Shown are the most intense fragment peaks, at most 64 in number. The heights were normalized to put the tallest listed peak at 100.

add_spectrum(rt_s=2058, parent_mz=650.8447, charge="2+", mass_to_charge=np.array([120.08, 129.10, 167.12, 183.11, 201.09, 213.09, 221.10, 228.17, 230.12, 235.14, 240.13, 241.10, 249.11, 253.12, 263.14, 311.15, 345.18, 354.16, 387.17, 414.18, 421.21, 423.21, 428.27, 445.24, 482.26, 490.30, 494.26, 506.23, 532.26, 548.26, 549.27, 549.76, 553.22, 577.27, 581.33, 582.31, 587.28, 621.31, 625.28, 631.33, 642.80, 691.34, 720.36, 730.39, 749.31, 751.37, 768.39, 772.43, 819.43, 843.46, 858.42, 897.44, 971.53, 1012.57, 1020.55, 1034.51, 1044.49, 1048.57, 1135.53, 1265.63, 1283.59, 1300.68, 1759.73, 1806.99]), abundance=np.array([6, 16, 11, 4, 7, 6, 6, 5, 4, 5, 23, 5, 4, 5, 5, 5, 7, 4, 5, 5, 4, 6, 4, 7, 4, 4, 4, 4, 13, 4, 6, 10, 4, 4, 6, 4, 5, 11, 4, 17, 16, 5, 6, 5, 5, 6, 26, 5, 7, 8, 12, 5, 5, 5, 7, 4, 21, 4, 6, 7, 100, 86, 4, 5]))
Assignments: 120.08 [imm. F], 201.09 [b2+], 253.12 [y2+], 311.15 [b5++], 354.16 [y3+], 482.26 [y4+], 581.33 [y5+], 720.36 [b6+], 819.43 [b7+], 843.46 [y7+], 1048.57 [b9+], 1300.68 [precursor+]
Candidates, best first:
1. AEEKYVVKTSF - probable, 90%
Modified residues: none | Theoretical neutral mass: 1299.6711 Da | Precursor error: +2.9 ppm | Intensity explained: 24% | Backbone bonds with an ion: 7 of 10 | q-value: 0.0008 | Protein match: Structural maintenance of chromosomes protein 5 (SMC5, Q8IY18) | Location: 615-625 | Species: Homo sapiens | Residues the ladder does not order: A1-E2, E3-K4, S10-F11

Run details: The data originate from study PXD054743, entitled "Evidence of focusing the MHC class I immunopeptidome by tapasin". The sample material stems from Homo sapiens. The study asks whether the peptide-editing chaperone tapasin focuses the MHC class I peptide repertoire toward high-affinity ligands. MHC class I peptides were eluted from 721.220 cells engineered to express tapasin and one of three closely related allomorphs: HLA-B*44:02 (tapasin dependent), HLA-B*44:05 (tapasin independent) or HLA-B*44:05 W147A (tapasin dependent). The peptides of each line were fractionated into pools and analysed by mass spectrometry. Recorded for this sample: strain: LCL 721.220; material: B-lymphoblast cell line; genotype: HLA-B*44:05 with tapasin; extract: MHC class I immunoaffinity purified peptides, acid eluted; fraction: 4. The experiment did not involve protease digestion of the sample. Instrument: TripleTOF 5600.